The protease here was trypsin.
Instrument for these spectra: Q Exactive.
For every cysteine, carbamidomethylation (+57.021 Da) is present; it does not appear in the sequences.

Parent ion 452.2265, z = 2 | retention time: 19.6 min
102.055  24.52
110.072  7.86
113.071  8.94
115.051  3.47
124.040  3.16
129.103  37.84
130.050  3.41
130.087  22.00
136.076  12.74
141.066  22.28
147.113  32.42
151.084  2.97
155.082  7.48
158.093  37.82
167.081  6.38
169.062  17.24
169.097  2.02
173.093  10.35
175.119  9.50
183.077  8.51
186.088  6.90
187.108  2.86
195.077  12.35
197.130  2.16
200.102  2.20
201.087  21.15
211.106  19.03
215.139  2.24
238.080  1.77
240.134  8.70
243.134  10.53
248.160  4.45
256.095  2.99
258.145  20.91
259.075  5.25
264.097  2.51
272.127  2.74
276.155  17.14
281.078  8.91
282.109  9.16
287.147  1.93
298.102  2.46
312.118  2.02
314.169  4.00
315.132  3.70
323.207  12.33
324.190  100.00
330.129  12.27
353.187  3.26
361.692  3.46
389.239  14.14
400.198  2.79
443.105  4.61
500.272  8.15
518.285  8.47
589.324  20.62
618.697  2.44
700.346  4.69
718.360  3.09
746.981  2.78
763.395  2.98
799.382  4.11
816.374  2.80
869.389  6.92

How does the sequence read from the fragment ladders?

Neutral precursor mass: 902.438 Da, from m/z 452.2265 at charge 2+.

Take water plus a proton (19.018) as the start and read the y series from the C-terminus:
y1 147.113: +128.095 = K
y2 276.155: +129.042 = E
y3 389.239: +113.084 = L/I
y4 518.285: +129.046 = E
y5 589.324: +71.039 = A
y6 718.360: +129.036 = E
Remainder from the last y ion to MH+: 185.09 = a gap that fits A + N, or G + Q (order open)

b ions read from the N-terminal end; the starting point is a proton (1.007):
b2 186.088: +185.081 = a gap that fits A + N, or G + Q (order open)
b3 315.132: +129.044 = E

Reading, N- to C-terminus: {185.081}EAELEK (unresolved stretches are given as masses). Leu and Ile weigh the same, so both are written L.

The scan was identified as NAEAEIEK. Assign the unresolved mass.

185.081 = NA (calculated 185.080)
Calculated mass 902.435 Da; observed 902.438 Da.

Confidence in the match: 99%
Marked peaks:
- 129.103: y1-H2O
- 158.093: a2
- 147.113: y1
- 102.055: imm E
- 130.087: y1-NH3
- 258.145: y2-H2O
- 589.324: y5
- 169.062: b2-NH3
- 276.155: y2
- 389.239: y3
- 330.129: EAE internal
- 518.285: y4
- 500.272: y4-H2O
- 186.088: b2
- 700.346: y6-H2O
- 315.132: b3
- 718.360: y6
- 272.127: AEA internal
- 298.102: b3-NH3
- 312.118: EAE-H2O internal